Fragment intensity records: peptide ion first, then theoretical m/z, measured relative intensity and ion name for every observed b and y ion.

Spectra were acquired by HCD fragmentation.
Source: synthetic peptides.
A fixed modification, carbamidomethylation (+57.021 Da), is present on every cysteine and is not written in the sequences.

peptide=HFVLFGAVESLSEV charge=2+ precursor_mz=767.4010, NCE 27
moz:118.086; i:59; ann:y1
moz:247.129; i:184; ann:y2
moz:285.135; i:193; ann:b2
moz:334.161; i:438; ann:y3
moz:384.203; i:211; ann:b3
moz:386.711; i:168; ann:b7^2
moz:436.245; i:637; ann:b8^2
moz:447.245; i:66; ann:y4
moz:497.287; i:297; ann:b4
moz:500.766; i:608; ann:b9^2
moz:534.277; i:127; ann:y5
moz:544.282; i:409; ann:b10^2
moz:644.340; i:525; ann:b12^2
moz:644.355; i:525; ann:b5
moz:663.320; i:134; ann:y6
moz:701.377; i:194; ann:b6
moz:762.388; i:76; ann:y7
moz:772.414; i:938; ann:b7
moz:871.482; i:1000; ann:b8
moz:1000.525; i:839; ann:b9
moz:1087.557; i:519; ann:b10
moz:1200.641; i:342; ann:b11
moz:1287.673; i:293; ann:b12

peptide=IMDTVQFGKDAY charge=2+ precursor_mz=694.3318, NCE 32
moz:182.081; i:949; ann:y1
moz:245.132; i:964; ann:b2
moz:253.118; i:183; ann:y2
moz:360.159; i:740; ann:b3
moz:368.145; i:44; ann:y3
moz:414.698; i:14; ann:y7^2
moz:461.206; i:377; ann:b4
moz:496.240; i:539; ann:y4
moz:553.262; i:1000; ann:y5
moz:568.276; i:30; ann:b10^2
moz:688.333; i:37; ann:b6
moz:700.330; i:713; ann:y6
moz:828.389; i:273; ann:y7
moz:835.402; i:23; ann:b7
moz:892.423; i:187; ann:b8
moz:927.457; i:176; ann:y8
moz:1020.518; i:13; ann:b9
moz:1028.505; i:142; ann:y9
moz:1135.545; i:99; ann:b10
moz:1143.532; i:326; ann:y10
moz:1206.582; i:47; ann:b11
moz:1274.572; i:123; ann:y11

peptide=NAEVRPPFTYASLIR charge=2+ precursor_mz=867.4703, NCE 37
moz:175.119; i:434; ann:y1
moz:186.087; i:332; ann:b2
moz:288.203; i:47; ann:y2
moz:315.130; i:321; ann:b3
moz:401.287; i:27; ann:y3
moz:414.198; i:59; ann:b4
moz:456.240; i:15; ann:b8^2
moz:488.319; i:36; ann:y4
moz:506.764; i:47; ann:b9^2
moz:534.298; i:40; ann:y9^2
moz:559.356; i:35; ann:y5
moz:570.299; i:382; ann:b5
moz:582.824; i:277; ann:y10^2
moz:588.296; i:34; ann:b10^2
moz:623.814; i:41; ann:b11^2
moz:660.875; i:58; ann:y11^2
moz:667.330; i:31; ann:b12^2
moz:667.352; i:31; ann:b6
moz:710.409; i:455; ann:y12^2
moz:722.420; i:51; ann:y6
moz:774.930; i:12; ann:y13^2
moz:810.449; i:17; ann:y14^2
moz:823.467; i:63; ann:y7
moz:911.473; i:27; ann:b8
moz:970.536; i:41; ann:y8
moz:1012.521; i:108; ann:b9
moz:1067.588; i:153; ann:y9
moz:1164.641; i:1000; ann:y10
moz:1175.584; i:49; ann:b10
moz:1246.621; i:45; ann:b11
moz:1333.654; i:108; ann:b12
moz:1446.738; i:89; ann:b13
moz:1559.822; i:56; ann:b14

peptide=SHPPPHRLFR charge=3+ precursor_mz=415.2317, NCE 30
moz:175.119; i:102; ann:y1
moz:225.098; i:485; ann:b2
moz:364.719; i:8; ann:y5^2
moz:413.246; i:99; ann:y6^2
moz:435.271; i:18; ann:y3
moz:461.772; i:406; ann:y7^2
moz:510.299; i:1000; ann:y8^2
moz:728.431; i:5; ann:y5
moz:825.484; i:72; ann:y6
moz:922.537; i:20; ann:y7

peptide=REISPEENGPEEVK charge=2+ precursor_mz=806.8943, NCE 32
moz:147.113; i:674; ann:y1
moz:246.181; i:705; ann:y2
moz:286.151; i:115; ann:b2
moz:375.224; i:181; ann:y3
moz:399.235; i:278; ann:b3
moz:421.206; i:22; ann:b7^2
moz:478.228; i:29; ann:b8^2
moz:486.267; i:737; ann:b4
moz:504.266; i:22; ann:y4
moz:506.738; i:230; ann:b9^2
moz:555.265; i:50; ann:b10^2
moz:564.264; i:17; ann:y10^2
moz:601.319; i:194; ann:y5
moz:619.786; i:169; ann:b11^2
moz:658.341; i:242; ann:y6
moz:684.307; i:172; ann:b12^2
moz:712.362; i:460; ann:b6
moz:733.842; i:38; ann:b13^2
moz:772.384; i:184; ann:y7
moz:841.405; i:591; ann:b7
moz:901.426; i:105; ann:y8
moz:955.448; i:515; ann:b8
moz:1012.469; i:791; ann:b9
moz:1030.469; i:32; ann:y9
moz:1109.522; i:64; ann:b10
moz:1127.521; i:184; ann:y10
moz:1214.554; i:73; ann:y11
moz:1238.565; i:439; ann:b11
moz:1327.638; i:23; ann:y12
moz:1367.607; i:1000; ann:b12
moz:1456.680; i:23; ann:y13
moz:1466.676; i:329; ann:b13